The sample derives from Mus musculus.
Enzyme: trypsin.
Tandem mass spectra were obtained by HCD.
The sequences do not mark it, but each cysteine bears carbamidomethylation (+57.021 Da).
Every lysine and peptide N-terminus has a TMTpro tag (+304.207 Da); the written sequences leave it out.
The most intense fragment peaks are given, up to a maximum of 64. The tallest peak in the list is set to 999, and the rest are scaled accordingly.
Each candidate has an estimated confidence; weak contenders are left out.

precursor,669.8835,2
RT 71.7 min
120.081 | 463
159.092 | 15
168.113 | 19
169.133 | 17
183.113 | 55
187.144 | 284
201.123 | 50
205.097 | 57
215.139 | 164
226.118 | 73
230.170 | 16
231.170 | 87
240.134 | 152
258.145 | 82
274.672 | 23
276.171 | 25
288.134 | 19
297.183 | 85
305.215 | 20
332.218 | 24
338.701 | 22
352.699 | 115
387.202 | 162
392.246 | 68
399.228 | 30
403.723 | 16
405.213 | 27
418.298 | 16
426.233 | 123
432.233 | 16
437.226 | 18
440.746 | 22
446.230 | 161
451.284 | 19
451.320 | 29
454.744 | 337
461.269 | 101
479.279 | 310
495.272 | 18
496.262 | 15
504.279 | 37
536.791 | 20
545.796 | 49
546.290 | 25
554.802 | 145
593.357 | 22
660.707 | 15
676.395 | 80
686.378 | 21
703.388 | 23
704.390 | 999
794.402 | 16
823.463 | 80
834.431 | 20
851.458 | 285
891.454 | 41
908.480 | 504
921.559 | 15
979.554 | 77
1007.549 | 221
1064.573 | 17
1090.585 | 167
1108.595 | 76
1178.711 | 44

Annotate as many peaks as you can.
b4: 704.390
b6: 908.480
imm(F): 120.081
b2: 479.279
b5: 851.458
TL-CO internal: 187.144
b7: 1007.549
b8-H2O: 1090.585
TL internal: 215.139
GVT-H2O internal: 240.134
b2-H2O: 461.269
y2: 231.170
GVT internal: 258.145
a5: 823.463
a4: 676.395
a7: 979.554
b8: 1108.595
PQ internal: 226.118
b1: 392.246
FG internal: 205.097
VT-H2O internal: 183.113
VT internal: 201.123
b6-NH3: 891.454
FGVT internal: 405.213
y3: 332.218
b4-H2O: 686.378
cleaved tag: 305.215
b5-NH3: 834.431
a2: 451.284

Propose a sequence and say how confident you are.
SSPQFGVTLV (very high, 99%)

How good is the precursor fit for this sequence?
Error +0.7 ppm vs. calculated m/z 669.8831.

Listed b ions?
b1, b2, b4, b5, b6, b7 and b8.

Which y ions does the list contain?
y2 and y3.